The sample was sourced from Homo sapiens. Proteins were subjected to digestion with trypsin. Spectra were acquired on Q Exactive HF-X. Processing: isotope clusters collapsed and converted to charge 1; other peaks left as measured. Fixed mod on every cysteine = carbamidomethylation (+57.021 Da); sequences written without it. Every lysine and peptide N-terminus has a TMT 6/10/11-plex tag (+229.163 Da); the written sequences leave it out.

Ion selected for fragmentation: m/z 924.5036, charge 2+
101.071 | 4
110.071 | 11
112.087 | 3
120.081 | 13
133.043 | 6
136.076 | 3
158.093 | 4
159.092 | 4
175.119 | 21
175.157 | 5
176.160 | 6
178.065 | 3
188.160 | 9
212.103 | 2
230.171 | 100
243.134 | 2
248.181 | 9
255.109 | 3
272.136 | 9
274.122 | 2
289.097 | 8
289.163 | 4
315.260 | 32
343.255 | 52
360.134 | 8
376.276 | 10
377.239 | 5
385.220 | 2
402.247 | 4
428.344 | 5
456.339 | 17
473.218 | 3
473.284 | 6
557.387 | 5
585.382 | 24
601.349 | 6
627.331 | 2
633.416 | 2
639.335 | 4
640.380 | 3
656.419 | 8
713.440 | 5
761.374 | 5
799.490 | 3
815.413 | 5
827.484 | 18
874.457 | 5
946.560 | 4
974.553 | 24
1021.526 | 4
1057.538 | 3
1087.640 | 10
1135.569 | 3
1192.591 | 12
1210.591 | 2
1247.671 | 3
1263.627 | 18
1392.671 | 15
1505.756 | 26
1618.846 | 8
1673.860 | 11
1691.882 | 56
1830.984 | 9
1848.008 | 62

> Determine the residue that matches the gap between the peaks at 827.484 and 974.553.
The two peaks differ by 147.069; this matches phenylalanine (F), residue mass 147.068.

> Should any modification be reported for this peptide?
Nope.

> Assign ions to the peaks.
y1 +R (175.119), y2 +N (289.163), y3 +L (402.247), y4 +A (473.284), y5 +Q (601.349), y6 +C (761.374), y7 +I (874.457), y8 +F (1021.526), y9 +N (1135.569), y10 +G (1192.591), y11 +A (1263.627), y12 +E (1392.671), y13 +L (1505.756), b1 +L (343.255), b2 +L (456.339), b3 +E (585.382), b4 +A (656.419), b5 +G (713.440), b6 +N (827.484), b7 +F (974.553), b8 +I (1087.640), b9 +C (1247.671), y1-NH3 (158.093), y2-NH3 (272.136), y3-NH3 (385.220), a1 (315.260), a2 (428.344), a3 (557.387), a6 (799.490), a7 (946.560), p (1848.008), LE internal (243.134), IC internal (274.122), CQ internal (289.097), CQA internal (360.134), ICQA internal (473.218), immonium Q (101.071), immonium R-NH3 (112.087), immonium F (120.081), immonium C(cam) (133.043), intact tag (230.171)

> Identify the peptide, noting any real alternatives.
LLEAGNFICQALNR (0.99)

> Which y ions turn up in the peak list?
y1, y2, y3, y4, y5, y6, y7, y8, y9, y10, y11, y12 and y13.

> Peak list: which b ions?
b1, b2, b3, b4, b5, b6, b7, b8 and b9.

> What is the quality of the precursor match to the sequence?
The m/z should be 924.5036 in theory, so the error is 0.0 ppm.